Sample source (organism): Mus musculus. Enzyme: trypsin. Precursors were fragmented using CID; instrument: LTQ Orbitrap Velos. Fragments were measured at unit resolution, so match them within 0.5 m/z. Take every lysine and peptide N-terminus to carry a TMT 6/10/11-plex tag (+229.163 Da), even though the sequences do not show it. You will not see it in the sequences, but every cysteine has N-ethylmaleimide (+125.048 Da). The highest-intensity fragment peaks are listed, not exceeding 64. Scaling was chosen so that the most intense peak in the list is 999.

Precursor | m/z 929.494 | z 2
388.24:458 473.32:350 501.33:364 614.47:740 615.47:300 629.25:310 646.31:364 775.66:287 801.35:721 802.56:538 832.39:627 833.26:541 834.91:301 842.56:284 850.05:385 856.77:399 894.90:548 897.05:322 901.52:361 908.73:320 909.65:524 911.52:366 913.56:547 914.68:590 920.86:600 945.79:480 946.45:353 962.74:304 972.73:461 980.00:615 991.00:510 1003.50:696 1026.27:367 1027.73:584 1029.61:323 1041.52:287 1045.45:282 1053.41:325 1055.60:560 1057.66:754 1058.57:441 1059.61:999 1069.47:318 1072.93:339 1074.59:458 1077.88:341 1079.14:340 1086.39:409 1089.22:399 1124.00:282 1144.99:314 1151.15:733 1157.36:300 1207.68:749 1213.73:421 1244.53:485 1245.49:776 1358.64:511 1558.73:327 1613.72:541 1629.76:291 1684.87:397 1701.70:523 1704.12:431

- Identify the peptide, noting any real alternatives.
  ASILWLIGENCER (confident, 99%)

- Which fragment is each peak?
  388.24: b2, 473.32: a3 or y7++, 501.33: b3, 614.47: b4, 615.47: b4 iso1, 646.31: y4, 775.66: y5, 832.39: y6, 913.56: b6, 920.86: parent-H2O++, 1041.52: y8-NH3, 1058.57: y8, 1244.53: y9

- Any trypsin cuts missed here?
  No missed sites.

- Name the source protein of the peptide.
  AP-3 complex subunit beta-1 (Ap3b1, Q9Z1T1), residues 498 to 510.

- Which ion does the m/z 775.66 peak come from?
  The peak at m/z 775.66 is y5: the last 5 residues (ENCER), charge 1+.

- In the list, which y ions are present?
  y4, y5, y6, y8 and y9.